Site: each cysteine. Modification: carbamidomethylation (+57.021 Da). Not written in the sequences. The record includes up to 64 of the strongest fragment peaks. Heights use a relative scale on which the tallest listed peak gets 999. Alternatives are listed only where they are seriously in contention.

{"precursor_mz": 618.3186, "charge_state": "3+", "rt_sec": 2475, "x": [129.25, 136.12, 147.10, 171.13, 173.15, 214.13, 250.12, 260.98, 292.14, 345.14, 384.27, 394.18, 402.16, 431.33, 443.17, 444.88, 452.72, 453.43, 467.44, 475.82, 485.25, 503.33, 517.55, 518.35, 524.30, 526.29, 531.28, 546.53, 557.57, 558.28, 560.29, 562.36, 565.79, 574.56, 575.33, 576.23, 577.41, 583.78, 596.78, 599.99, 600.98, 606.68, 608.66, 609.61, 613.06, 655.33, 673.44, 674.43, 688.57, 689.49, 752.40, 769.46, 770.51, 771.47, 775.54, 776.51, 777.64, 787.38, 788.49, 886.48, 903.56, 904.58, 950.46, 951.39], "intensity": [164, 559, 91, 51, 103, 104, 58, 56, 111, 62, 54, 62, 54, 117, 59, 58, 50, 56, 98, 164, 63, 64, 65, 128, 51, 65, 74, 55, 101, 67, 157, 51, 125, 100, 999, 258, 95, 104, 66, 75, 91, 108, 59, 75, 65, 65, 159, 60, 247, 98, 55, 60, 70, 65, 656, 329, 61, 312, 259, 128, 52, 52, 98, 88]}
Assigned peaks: 147.10: y1, 431.33: y5, 518.35: y6, 575.33: y7, 688.57: y8, 775.54: y9, 903.56: y10, 345.14: b3, 173.15: b3^2, 402.16: b4, 503.33: b5, 560.29: b6, 673.44: b7, 787.38: b8, 950.46: b9, 475.82: b9^2, 129.25: y1-H2O, 886.48: y10-NH3, 384.27: b4-H2O, 485.25: b5-H2O, 655.33: b7-H2O, 770.51: b8-NH3, 574.56: b11-H2O^2, 136.12: Imm-Y, 576.23: y7 iso1, 674.43: b7 iso1, 689.49: y8 iso1, 776.51: y9 iso1
Ranked matches:
  KDTGTGLNYQSIGSGGGIK - near certain
Chemical formula: C78H129N23O29
Precursor mass error: +0.7 ppm
Share of listed intensity explained: 66%
Bond coverage: 13 of 18
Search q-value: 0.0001
Precursor neutral mass: 1851.934 Da
Order not fixed by the main ion series: K1-T3, G15-I18

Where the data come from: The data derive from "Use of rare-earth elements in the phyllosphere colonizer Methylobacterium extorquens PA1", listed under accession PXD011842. The sample is from Methylorubrum extorquens PA1. Sample details: strain: PA1; material: bacterial cells; setting: in planta (Arabidopsis thaliana phyllosphere). Digestion protease: trypsin. Instrument and fragmentation method: Orbitrap Fusion, HCD. Expect fragment mass errors of up to 0.5 m/z.